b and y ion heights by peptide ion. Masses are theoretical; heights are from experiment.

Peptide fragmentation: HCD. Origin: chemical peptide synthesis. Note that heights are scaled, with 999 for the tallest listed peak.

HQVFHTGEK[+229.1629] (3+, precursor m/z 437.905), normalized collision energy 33
(800.446,40) y5
(663.387,659) y4
(649.320,60) b5
(587.825,90) y8²⁺
(562.340,999) y3
(523.795,40) y7²⁺
(512.262,539) b4
(505.318,270) y2
(474.261,50) y6²⁺
(468.720,40) b8²⁺
(400.727,230) y5²⁺
(376.276,420) y1
(375.688,80) b6²⁺
(365.193,210) b3
(325.164,290) b5²⁺
(266.125,320) b2

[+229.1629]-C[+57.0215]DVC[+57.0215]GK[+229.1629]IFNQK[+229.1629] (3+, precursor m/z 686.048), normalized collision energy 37
(1178.606,90) b6
(878.530,260) y5
(840.934,180) b10²⁺
(833.971,250) y10²⁺
(821.348,70) b5
(776.458,609) y9²⁺
(765.446,579) y4
(764.327,110) b4
(726.924,280) y8²⁺
(719.883,190) b8²⁺
(646.349,370) b7²⁺
(618.377,500) y3
(604.296,200) b3
(589.807,519) b6²⁺
(505.228,999) b2
(504.334,210) y2
(390.201,230) b1
(376.276,639) y1

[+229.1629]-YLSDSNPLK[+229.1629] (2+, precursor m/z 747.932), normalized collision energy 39
(1119.588,50) b8
(1102.631,90) y8
(1006.504,60) b7
(989.547,120) y7
(909.452,410) b6
(902.514,60) y6
(795.409,200) b5
(787.488,280) y5
(708.377,629) b4
(700.456,110) y4
(593.350,160) b3
(586.413,989) y3
(506.318,390) b2
(489.360,90) y2
(393.234,999) b1
(376.276,969) y1

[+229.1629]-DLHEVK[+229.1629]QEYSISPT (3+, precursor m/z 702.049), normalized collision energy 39
(844.456,60) b10²⁺
(823.451,50) b5
(800.940,80) b9²⁺
(724.383,120) b4
(719.409,170) b8²⁺
(654.887,90) b7²⁺
(595.340,160) b3
(590.858,160) b6²⁺
(458.281,310) b2
(412.229,50) b5²⁺
(362.695,330) b4²⁺
(345.197,440) b1
(304.150,100) y3
(298.174,290) b3²⁺
(217.118,999) y2
(120.066,20) y1

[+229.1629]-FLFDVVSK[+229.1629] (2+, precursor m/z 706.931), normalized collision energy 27
(1037.587,200) b7
(1036.624,330) y7
(950.555,200) b6
(923.540,390) y6
(851.486,240) b5
(776.472,270) y5
(752.418,999) b4
(661.445,999) y4
(637.391,290) b3
(562.376,360) y3
(490.323,539) b2
(463.308,450) y2
(377.239,490) b1
(376.276,160) y1

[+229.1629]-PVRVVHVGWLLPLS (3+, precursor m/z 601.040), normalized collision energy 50
(1073.678,60) b8
(1016.657,10) b7
(917.588,110) b6
(780.529,100) b5
(688.414,10) y12²⁺
(686.924,10) b10²⁺
(681.461,40) b4
(630.382,100) b9²⁺
(582.393,60) b3
(537.343,679) b8²⁺
(508.832,250) b7²⁺
(459.298,999) b6²⁺
(426.291,50) b2
(390.768,140) b5²⁺
(341.234,40) b4²⁺
(316.187,110) y3
(291.700,120) b3²⁺
(219.134,90) y2
(110.071,340) imm H
(106.050,20) y1

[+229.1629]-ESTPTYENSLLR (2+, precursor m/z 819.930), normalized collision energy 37
(1351.658,87) b10
(1280.648,630) y11
(1238.574,217) b9
(1193.616,217) y10
(1151.542,174) b8
(1092.568,999) y9
(1037.499,413) b7
(995.516,109) y8
(908.456,391) b6
(894.468,152) y7
(745.393,565) b5
(731.405,109) y6
(602.362,521) y5
(547.292,825) b3
(488.319,130) y4
(446.245,673) b2
(401.287,109) y3
(359.213,869) b1
(288.203,109) y2
(175.119,999) y1

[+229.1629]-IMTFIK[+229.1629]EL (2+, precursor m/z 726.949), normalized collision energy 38
(1110.643,659) y7
(979.603,340) y6
(878.555,240) y5
(835.495,320) b5
(731.486,220) y4
(722.411,400) b4
(661.401,460) b7²⁺
(618.402,579) y3
(596.880,290) b6²⁺
(575.342,290) b3
(474.295,370) b2
(343.254,999) b1

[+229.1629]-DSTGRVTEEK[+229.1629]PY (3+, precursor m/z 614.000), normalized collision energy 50
(1204.601,50) b9
(1075.558,20) b8
(995.525,30) y6
(894.477,30) y5
(765.434,30) y4
(748.401,30) y11²⁺
(746.399,40) b5
(636.392,50) y3
(602.804,50) b9²⁺
(590.298,260) b4
(538.283,70) b8²⁺
(533.277,310) b3
(498.266,10) y6²⁺
(432.229,370) b2
(423.238,10) b6²⁺
(373.703,210) b5²⁺
(345.197,759) b1
(279.134,999) y2
(182.081,70) y1

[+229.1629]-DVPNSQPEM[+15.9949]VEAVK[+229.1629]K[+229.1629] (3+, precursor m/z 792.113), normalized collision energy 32
(1504.881,90) y9
(1471.694,30) b11
(1342.651,20) b10
(1278.786,40) y7
(1243.583,30) b9
(1131.750,140) y6
(1096.547,110) b8
(1032.682,240) y5
(1015.571,110) y14²⁺
(1000.032,70) b14²⁺
(966.037,659) y13²⁺
(917.511,30) y12²⁺
(903.639,240) y4
(870.452,919) b6
(860.489,70) y11²⁺
(832.602,150) y3
(816.973,40) y10²⁺
(752.944,589) y9²⁺
(733.534,250) y2
(655.361,180) b4
(639.896,120) y7²⁺
(566.379,110) y6²⁺
(541.318,40) b3
(516.845,160) y5²⁺
(452.323,330) y4²⁺
(444.266,999) b2
(416.805,80) y3²⁺
(376.276,240) y1
(367.270,60) y2²⁺
(345.197,509) b1